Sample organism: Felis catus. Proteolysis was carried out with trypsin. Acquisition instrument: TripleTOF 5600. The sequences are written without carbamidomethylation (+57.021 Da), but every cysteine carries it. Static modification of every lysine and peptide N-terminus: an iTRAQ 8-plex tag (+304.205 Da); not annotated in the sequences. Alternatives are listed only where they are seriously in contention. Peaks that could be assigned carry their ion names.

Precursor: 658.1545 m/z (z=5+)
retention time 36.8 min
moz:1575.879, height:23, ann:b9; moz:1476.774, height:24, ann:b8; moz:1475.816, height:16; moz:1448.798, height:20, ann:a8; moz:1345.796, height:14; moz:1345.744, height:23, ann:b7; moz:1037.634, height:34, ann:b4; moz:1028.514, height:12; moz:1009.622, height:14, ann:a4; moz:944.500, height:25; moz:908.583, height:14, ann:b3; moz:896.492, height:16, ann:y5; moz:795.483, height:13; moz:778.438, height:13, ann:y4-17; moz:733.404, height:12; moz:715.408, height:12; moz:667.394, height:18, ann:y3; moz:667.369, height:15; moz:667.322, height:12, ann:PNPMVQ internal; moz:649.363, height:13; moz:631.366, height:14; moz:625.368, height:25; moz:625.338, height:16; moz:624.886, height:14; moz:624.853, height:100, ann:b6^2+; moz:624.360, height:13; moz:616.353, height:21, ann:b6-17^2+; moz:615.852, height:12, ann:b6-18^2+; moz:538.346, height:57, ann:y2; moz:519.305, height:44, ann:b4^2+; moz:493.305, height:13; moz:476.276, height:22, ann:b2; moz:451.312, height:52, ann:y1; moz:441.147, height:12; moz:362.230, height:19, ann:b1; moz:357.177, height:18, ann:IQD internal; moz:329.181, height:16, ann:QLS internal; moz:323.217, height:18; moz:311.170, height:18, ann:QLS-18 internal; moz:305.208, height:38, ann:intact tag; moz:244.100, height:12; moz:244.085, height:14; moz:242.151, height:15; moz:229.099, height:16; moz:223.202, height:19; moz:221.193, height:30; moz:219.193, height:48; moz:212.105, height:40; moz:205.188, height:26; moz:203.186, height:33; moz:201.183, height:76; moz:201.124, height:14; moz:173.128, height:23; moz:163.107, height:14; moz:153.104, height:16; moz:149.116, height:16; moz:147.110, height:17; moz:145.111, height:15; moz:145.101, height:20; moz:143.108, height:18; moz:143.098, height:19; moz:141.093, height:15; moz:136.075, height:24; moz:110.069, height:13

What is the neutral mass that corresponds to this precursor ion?
M = (m/z − 1.00728) × 5 = 3285.736 Da.

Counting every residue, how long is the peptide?
Peptide length = 21 residues.

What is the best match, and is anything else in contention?
1. GNKEPNPMVQLSIQDMTQESK, probability 0.99

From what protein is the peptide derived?
Extended synaptotagmin 1 (ESYT1, A0ABI7ZPZ3), residues 495 to 515.